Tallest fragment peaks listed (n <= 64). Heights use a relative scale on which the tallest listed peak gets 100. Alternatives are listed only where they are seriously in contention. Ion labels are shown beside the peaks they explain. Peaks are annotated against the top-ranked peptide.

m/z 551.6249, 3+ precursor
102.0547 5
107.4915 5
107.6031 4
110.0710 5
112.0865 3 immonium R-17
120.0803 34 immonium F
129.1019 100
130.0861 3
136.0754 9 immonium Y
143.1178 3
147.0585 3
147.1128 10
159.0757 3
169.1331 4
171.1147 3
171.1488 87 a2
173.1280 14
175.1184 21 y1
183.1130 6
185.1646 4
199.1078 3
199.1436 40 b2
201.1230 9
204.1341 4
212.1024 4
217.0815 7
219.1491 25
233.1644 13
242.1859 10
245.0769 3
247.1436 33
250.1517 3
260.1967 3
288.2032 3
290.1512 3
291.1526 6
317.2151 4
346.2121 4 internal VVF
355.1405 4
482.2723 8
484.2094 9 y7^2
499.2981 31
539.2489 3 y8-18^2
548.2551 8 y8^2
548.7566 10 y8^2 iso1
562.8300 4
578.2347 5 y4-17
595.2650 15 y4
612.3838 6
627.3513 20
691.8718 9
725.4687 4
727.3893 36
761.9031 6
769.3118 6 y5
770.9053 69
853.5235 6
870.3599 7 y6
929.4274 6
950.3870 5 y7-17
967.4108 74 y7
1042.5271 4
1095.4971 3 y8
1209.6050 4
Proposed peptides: {"VVVFIKPTC[+71.0371]PYC[+57.0215]R": "fairly high, 90%"}
Mods: propionamide on C9 and carbamidomethylation on C12 | Formula: C76H121N19O18S2 | Monoisotopic mass: 1651.8578 Da | Matched intensity: 40% | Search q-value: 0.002 | Protein: Glutaredoxin-1 (GLRX, P35754) | Organism: Homo sapiens

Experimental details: Sample source (organism): Homo sapiens. Digestion: trypsin. The peptide ions were fragmented by HCD; the mass spectrometer was LTQ Orbitrap Velos.